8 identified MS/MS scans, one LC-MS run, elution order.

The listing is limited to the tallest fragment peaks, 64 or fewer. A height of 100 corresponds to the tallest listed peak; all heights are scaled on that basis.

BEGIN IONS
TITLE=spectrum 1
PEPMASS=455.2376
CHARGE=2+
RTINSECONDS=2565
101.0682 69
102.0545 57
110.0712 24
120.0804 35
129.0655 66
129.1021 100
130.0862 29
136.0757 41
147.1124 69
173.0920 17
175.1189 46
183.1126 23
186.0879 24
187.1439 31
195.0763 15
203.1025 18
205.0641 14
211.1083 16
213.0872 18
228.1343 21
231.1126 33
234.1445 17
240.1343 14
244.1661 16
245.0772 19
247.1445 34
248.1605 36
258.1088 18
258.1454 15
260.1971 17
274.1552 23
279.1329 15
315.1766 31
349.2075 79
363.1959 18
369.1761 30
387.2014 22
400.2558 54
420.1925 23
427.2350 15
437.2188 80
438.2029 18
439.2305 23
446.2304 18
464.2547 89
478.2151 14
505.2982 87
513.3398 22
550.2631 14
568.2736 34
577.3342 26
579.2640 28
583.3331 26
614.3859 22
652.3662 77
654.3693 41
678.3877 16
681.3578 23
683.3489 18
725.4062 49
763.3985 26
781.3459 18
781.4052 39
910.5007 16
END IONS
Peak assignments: y1 +K = 147.1124, y2 +T = 248.1605, y3 +T = 349.2075, y5 +GV = 505.2982, y6 +F = 652.3662, y7 +E = 781.4052, b2 +GA = 129.0655, b3 +E = 258.1088, y1-H2O = 129.1021, y1-NH3 = 130.0862, y7-H2O = 763.3985, parent-H2O^2 = 446.2304, internal-GVT-H2O = 240.1343, internal-GVT = 258.1454, imm. E = 102.0545, imm. F = 120.0804
Interpretation: GAEFGVTTK
Probability: 99%
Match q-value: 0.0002 | Precursor neutral mass: 908.461 Da | Residues the ladder does not order: G1-A2, G5-V6

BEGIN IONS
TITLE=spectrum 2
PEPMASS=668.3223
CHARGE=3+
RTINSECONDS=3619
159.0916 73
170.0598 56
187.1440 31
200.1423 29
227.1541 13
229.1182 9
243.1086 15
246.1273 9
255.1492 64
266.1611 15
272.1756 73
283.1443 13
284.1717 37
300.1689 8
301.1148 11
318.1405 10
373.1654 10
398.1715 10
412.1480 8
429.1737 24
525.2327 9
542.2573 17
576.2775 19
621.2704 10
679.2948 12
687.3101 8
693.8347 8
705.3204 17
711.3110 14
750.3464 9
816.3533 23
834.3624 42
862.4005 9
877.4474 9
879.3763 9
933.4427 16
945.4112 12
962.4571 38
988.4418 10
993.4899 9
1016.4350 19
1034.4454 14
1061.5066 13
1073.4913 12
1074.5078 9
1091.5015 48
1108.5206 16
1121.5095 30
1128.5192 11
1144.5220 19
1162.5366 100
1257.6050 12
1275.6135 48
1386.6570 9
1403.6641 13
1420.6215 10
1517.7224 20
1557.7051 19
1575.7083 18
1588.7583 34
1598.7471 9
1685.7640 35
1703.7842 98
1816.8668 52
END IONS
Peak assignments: y2 +HK = 284.1717, y4 +YE = 576.2775, y5 +E = 705.3204, y6 +E = 834.3624, y7 +K = 962.4571, y8 +E = 1091.5015, y9 +A = 1162.5366, y10 +L = 1275.6135, y12 +NQ = 1517.7224, y13 +A = 1588.7583, y14 +D = 1703.7842, y15 +L = 1816.8668, b2 +WL = 300.1689, y2-H2O = 266.1611, y5-H2O = 687.3101, y6-H2O = 816.3533, y8-H2O = 1073.4913, y9-H2O = 1144.5220, y10-H2O = 1257.6050, y11-NH3 = 1386.6570, y11-NH3^2 = 693.8347, y14-H2O = 1685.7640, b6-NH3 = 711.3110, a2 = 272.1756, internal-LD = 229.1182, internal-NQ = 243.1086, internal-DAN = 301.1148, internal-DANQ = 429.1737, imm. W = 159.0916
Interpretation: WLDANQLAEKEEYEHK
Probability: 99%
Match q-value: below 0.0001 | Precursor neutral mass: 2001.945 Da | Residues the ladder does not order: N5-Q6, Y13-E14, H15-K16

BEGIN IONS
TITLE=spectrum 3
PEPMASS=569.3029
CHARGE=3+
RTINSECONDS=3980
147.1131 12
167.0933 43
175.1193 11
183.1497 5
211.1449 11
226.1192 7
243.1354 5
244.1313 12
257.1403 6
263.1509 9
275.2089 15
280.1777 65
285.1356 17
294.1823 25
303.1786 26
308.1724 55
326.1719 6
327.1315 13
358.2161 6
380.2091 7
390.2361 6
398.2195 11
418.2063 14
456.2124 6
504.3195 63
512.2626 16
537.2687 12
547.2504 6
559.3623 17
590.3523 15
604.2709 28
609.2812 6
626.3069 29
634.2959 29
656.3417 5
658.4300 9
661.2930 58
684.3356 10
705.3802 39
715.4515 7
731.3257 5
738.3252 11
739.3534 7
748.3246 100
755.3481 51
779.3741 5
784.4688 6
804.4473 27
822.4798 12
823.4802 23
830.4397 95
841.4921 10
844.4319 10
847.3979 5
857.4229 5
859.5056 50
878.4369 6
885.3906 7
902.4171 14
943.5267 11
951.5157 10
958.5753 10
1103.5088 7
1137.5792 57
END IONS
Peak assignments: y1 +R = 175.1193, y3 +GA = 303.1786, y4 +D = 418.2063, y5 +E = 547.2504, y6 +G = 604.2709, y7 +G = 661.2930, y8 +S = 748.3246, y9 +V = 847.3979, b5 = 559.3623, b6 +V = 658.4300, b7 +G = 715.4515, b9 +SG = 859.5056, b10 +V = 958.5753, b8-H2O = 784.4688, b9-H2O = 841.4921, internal-VGS-H2O = 226.1192, internal-VGS = 244.1313
Interpretation: KGLLFVGSGVSGGEDGAR
Probability: 99%
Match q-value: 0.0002 | Precursor neutral mass: 1704.887 Da | Residues the ladder does not order: K1-F5, S8-G9, G16-A17
Likely also present: HFINNEFVDSIDKK, charge 3, m/z 569.29; its peaks: y1 = 147.1131, y2 = 275.2089, b2 = 285.1356, y3 = 390.2361, b3 = 398.2195, b4 = 512.2626, y5 = 590.3523, b5 = 626.3069, y6 = 705.3802, b6 = 755.3481, y7 = 804.4473, b7 = 902.4171, y8 = 951.5157

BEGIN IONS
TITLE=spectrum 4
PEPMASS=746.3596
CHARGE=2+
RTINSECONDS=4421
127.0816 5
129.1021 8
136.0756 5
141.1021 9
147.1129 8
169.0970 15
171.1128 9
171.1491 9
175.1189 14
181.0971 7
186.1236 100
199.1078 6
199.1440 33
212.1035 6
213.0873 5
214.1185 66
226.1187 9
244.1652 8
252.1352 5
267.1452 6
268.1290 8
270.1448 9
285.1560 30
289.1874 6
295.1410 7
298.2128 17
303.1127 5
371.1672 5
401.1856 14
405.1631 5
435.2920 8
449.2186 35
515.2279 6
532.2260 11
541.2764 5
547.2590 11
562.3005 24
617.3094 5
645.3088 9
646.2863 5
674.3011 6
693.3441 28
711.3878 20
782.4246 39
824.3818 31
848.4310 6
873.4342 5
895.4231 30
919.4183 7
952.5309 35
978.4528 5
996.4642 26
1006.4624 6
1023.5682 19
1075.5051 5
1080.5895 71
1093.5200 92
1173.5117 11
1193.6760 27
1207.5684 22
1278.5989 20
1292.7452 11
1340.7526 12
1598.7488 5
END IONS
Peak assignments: y1 +K = 147.1129, y3 +AA = 289.1874, y4 +C[+57.0215] = 449.2186, y5 +L = 562.3005, y6 +M = 693.3441, y7 +M = 824.3818, y8 +A = 895.4231, y9 +T = 996.4642, y10 +P = 1093.5200, y10^2 = 547.2590, y11 +N = 1207.5684, y12 +A = 1278.5989, b2 +NV = 214.1185, b3 +A = 285.1560, y1-H2O = 129.1021, y9-H2O = 978.4528, y10-H2O = 1075.5051, b3-H2O = 267.1452, b3-NH3 = 268.1290, a2 = 186.1236, internal-VA = 171.1128, internal-PT-H2O = 181.0971, internal-PT = 199.1078, internal-NP = 212.1035, internal-PTA-H2O = 252.1352, internal-PTA = 270.1448, internal-C[+57.0215]AA = 303.1127, internal-PTAM = 401.1856, internal-MLC[+57.0215] = 405.1631, internal-PTAMM = 532.2260, internal-PTAMML = 645.3088
Interpretation: NVANPTAMMLC[+57.0215]AAK
Probability: 99%
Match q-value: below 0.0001 | Precursor neutral mass: 1490.705 Da | Residues the ladder does not order: N1-V2

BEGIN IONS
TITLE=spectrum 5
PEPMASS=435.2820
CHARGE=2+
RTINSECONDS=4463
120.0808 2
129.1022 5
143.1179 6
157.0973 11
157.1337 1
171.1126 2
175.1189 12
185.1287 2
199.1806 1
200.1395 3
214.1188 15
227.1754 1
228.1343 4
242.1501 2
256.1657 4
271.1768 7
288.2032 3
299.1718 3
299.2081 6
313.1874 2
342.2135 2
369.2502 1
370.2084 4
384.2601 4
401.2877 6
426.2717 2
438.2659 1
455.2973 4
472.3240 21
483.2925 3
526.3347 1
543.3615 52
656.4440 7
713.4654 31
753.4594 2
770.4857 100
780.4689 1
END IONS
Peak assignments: y1 +R = 175.1189, y2 +I = 288.2032, y3 +L = 401.2877, y4 +A = 472.3240, y5 +A = 543.3615, y6 +L = 656.4440, y7 +G = 713.4654, y8 +G = 770.4857, b2 +VG = 157.0973, b3 +G = 214.1188, y2-NH3 = 271.1768, y3-NH3 = 384.2601, y4-NH3 = 455.2973, y5-NH3 = 526.3347, y8-NH3 = 753.4594, a2 = 129.1022, internal-GL-CO = 143.1179, internal-LA-CO = 157.1337, internal-GL = 171.1126, internal-LA = 185.1287, internal-LI-CO = 199.1806, internal-LI = 227.1754, internal-GGL = 228.1343, internal-GLA = 242.1501, internal-LAA = 256.1657, internal-GGLA = 299.1718, internal-GLAA = 313.1874, internal-LAAL = 369.2502
Interpretation: VGGLAALIR
Probability: 99%
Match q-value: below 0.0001 | Precursor neutral mass: 868.549 Da | Residues the ladder does not order: none

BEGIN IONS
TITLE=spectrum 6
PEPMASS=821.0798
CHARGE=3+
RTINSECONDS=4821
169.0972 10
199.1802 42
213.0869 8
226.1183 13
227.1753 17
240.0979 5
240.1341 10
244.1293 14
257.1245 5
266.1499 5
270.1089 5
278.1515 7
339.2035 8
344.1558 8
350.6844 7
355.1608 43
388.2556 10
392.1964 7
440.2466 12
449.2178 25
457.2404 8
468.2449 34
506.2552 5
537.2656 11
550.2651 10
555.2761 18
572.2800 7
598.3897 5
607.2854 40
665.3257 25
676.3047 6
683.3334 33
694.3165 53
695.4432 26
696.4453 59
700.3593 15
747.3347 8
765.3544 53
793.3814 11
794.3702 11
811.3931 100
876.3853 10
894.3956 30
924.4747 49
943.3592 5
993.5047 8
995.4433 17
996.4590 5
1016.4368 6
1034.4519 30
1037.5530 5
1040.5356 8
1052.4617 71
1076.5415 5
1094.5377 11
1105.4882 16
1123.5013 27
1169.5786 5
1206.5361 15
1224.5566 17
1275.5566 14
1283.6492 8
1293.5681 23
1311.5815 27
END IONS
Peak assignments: y2 +MK = 278.1515, y3 +N = 392.1964, y4 +G = 449.2178, y5 +T = 550.2651, y6 +G = 607.2854, y7 +S = 694.3165, y8 +A = 765.3544, y9 +E = 894.3956, y10 +T = 995.4433, y11 +G = 1052.4617, y12 +A = 1123.5013, y13 +T = 1224.5566, y14 +S = 1311.5815, b2 +II = 227.1753, b10 = 1037.5530, y7-H2O = 676.3047, y8-H2O = 747.3347, y9-H2O = 876.3853, y11-H2O = 1034.4519, y12-H2O = 1105.4882, y13-H2O = 1206.5361, y14-H2O = 1293.5681, a2 = 199.1802, internal-PA = 169.0972, internal-PAA = 240.1341, internal-QQ = 257.1245, internal-SQQ = 344.1558, internal-PAAD = 355.1608, internal-LSQQ = 457.2404, internal-PAADL = 468.2449, internal-PAADLS = 555.2761
Interpretation: IIPAADLSQQISTAGTEASGTGNMK
Probability: 99%
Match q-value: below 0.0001 | Precursor neutral mass: 2460.218 Da | Residues the ladder does not order: P3-Q10, M24-K25

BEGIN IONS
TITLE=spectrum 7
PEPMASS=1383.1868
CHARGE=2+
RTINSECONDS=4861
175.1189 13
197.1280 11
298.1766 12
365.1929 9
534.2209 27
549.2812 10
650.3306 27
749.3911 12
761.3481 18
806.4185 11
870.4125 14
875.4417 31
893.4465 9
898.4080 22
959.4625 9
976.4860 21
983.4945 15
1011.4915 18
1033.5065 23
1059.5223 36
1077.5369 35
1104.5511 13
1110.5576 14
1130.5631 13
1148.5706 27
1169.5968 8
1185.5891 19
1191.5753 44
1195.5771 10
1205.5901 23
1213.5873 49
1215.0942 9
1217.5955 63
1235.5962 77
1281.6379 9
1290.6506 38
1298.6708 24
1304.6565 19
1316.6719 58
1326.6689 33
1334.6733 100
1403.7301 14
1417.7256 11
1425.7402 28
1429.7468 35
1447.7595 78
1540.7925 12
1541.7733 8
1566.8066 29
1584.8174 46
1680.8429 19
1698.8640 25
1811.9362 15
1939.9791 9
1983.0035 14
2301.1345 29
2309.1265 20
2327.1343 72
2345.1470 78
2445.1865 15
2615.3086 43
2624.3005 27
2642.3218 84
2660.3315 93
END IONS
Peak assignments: y1 +R = 175.1189, y4 +TC[+57.0215]L = 549.2812, y5 +T = 650.3306, y6 +V = 749.3911, y7 +G = 806.4185, y8 +S = 893.4465, y8-H2O = 875.4417, y9-CH4SO = 976.4860, y10-CH4SO = 1077.5369, y22-NH3^2 = 1217.5955
Interpretation: LSNPTYGDLNHLVSLTM[+15.9949]SGVTTC[+57.0215]LR
Probability: 90%
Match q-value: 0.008 | Precursor neutral mass: 2764.359 Da | Residues the ladder does not order: L1-M17, T22-L24

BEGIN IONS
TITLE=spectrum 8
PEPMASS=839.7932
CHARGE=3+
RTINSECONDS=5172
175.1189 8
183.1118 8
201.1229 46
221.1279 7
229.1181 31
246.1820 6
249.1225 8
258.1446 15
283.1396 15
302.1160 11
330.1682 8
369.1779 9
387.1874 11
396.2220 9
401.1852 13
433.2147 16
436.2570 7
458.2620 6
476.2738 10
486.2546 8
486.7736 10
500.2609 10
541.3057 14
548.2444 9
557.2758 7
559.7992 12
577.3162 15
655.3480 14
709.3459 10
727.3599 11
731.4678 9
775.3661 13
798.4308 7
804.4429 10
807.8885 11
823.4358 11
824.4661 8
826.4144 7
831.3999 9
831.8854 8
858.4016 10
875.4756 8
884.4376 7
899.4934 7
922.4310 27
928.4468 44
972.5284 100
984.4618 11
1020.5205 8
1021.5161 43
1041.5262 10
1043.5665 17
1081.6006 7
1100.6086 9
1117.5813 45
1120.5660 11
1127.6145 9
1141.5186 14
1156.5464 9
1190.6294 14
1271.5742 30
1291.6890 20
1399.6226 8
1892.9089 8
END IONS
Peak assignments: y2 +VK = 246.1820, y4 +TE = 476.2738, y5 +T = 577.3162, y7 +NL = 804.4429, y8 +A = 875.4756, y9 +P = 972.5284, y9^2 = 486.7736, y10 +A = 1043.5665, y11 +F = 1190.6294, y12 +T = 1291.6890, b2 +VE = 229.1181, b3 +T = 330.1682, b4 +G = 387.1874, b5 +V = 486.2546, b11 = 1127.6145, y4-H2O = 458.2620, b4-H2O = 369.1779, a2 = 201.1229, internal-TGV = 258.1446, internal-PAN = 283.1396, internal-PGM[+15.9949] = 302.1160, internal-PANL = 396.2220, internal-PGM[+15.9949]V = 401.1852
Interpretation: VETGVLKPGM[+15.9949]VVTFAPANLTTEVK
Probability: 99%
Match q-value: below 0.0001 | Precursor neutral mass: 2516.358 Da | Residues the ladder does not order: V1-E2, L6-V11, N18-L19, T21-E22, V23-K24

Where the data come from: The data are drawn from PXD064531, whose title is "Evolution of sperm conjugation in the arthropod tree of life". Experimental condition: organism: Cuerna striata; material: spermatostyles (pooled from several males); extract: SDS-PAGE gel slice, in-gel tryptic digest; fraction: gel slice 2. Digestion of the proteins employed trypsin. The experiment used Orbitrap Fusion Lumos as its mass spectrometer.